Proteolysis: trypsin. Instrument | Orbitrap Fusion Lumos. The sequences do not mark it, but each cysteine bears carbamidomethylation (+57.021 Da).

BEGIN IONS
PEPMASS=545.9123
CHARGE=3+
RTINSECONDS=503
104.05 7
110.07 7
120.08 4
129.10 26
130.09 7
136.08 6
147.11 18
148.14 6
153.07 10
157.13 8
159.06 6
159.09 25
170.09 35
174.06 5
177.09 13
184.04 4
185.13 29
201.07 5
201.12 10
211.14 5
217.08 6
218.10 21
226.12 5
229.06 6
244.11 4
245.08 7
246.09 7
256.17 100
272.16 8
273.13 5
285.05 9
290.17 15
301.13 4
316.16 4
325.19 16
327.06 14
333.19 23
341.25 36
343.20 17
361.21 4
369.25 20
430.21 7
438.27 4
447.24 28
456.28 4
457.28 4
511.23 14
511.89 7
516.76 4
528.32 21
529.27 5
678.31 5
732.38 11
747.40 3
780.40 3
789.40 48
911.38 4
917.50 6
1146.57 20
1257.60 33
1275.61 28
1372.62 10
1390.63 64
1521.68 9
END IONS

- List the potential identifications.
  - NMDENDKGWVNWK: 99%

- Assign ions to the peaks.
  y11 at 1390.63; y6 at 789.40; y10-H2O at 1257.60; y3 at 447.24; y10 at 1275.61; y1-H2O at 129.10; imm. W at 159.09; y2 at 333.19; a2 at 218.10; y9 at 1146.57; y1 at 147.11; y5 at 732.38; y11-H2O at 1372.62; y12 at 1521.68; y3-NH3 at 430.21; y1-NH3 at 130.09; b2 at 246.09; internal DE at 245.08; imm. M at 104.05; internal DE-CO at 217.08; y7 at 917.50; b2-NH3 at 229.06; y4-NH3 at 529.27; y2-NH3 at 316.16; internal GW at 244.11; y8 2+ at 516.76

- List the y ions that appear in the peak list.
  y1, y2, y3, y5, y6, y7, y8, y9, y10, y11 and y12.

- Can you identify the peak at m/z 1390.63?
  The ion observed at m/z 1390.63 is y11. It represents the last 11 residues (DENDKGWVNWK), charge 1+.